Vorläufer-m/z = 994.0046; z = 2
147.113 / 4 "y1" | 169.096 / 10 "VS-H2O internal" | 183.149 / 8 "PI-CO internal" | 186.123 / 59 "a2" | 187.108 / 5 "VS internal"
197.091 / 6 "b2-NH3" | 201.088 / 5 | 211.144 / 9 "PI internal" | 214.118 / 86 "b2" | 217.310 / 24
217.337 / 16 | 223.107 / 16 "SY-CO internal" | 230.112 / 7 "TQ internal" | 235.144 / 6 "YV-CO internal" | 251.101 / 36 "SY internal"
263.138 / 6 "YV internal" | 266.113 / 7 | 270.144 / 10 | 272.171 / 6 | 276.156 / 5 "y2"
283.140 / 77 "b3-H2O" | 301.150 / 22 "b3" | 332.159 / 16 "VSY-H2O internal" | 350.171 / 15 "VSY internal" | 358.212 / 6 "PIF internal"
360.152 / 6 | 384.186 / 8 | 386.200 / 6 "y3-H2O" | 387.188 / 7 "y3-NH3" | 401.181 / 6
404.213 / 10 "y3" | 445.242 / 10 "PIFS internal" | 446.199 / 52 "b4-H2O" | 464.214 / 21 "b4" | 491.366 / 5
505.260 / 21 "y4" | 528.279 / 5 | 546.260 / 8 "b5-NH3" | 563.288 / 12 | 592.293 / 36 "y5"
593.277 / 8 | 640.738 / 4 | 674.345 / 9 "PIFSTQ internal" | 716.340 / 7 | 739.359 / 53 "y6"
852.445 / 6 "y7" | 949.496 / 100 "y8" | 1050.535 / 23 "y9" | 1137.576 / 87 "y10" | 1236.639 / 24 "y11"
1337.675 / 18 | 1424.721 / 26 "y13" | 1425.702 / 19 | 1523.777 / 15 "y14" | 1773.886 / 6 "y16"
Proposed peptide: NVSYVSTVSTPIFSTQEK, 99%
Modifications: none
Precursor mass error: +0.0 ppm
Cleavages seen: 15 of 17
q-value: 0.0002
Source protein: Protein TASOR (TASOR, Q9UK61)
Residues: 1040-1057
Observed mass: 1985.995 Da
Stretches of unproven order: N1-V2, S6-T7

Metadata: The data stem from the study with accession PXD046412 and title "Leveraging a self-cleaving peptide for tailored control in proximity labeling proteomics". The sample was obtained from Homo sapiens. The study tests a T2A self-cleaving peptide and a non-cleavable mutant as matched controls for TurboID proximity labeling, so that the protein of interest is present in both experimental and control setups. It is applied to find interactors of the glucocorticoid receptor and the SARS-CoV-2 nucleocapsid and NSP7 proteins in doxycycline-inducible human cells. Sample details: material: cells; extract: streptavidin pull-down of biotinylated proteins. The proteins underwent trypsin digestion. What were the spectra measured on? Q Exactive HF. Fragment m/z values are singly charged equivalents where a charge could be assigned, and as recorded otherwise.